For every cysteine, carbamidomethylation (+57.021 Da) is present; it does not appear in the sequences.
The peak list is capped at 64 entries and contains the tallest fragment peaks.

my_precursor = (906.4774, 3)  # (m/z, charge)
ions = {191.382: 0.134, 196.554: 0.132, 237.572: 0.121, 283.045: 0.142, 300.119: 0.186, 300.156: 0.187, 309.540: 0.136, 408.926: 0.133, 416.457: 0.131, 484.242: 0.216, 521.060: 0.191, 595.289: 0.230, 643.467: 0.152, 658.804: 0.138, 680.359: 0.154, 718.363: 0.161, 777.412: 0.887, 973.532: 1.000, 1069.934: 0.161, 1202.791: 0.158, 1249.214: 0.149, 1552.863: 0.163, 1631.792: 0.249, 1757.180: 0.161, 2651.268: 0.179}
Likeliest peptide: VSEENEFIWRDLLLPVPSDLAFK
P(correct): 60%
Next best: anything else (40%)
Precursor neutral mass: 2716.410 Da
Peak annotations: 680.359 is y6+, 777.412 is y7+, 973.532 is y9+, 1631.792 is b13+, 300.119 is PSD internal, 300.156 is DLA internal, 484.242 is PSDLA internal

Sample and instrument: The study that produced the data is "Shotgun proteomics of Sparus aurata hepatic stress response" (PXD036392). Sampled organism(s): Sparus aurata. Conditions of this sample: material: liver; trial: net handling; time: 45 days. The protein sample was treated with trypsin for digestion. Instrument for these spectra: Q Exactive.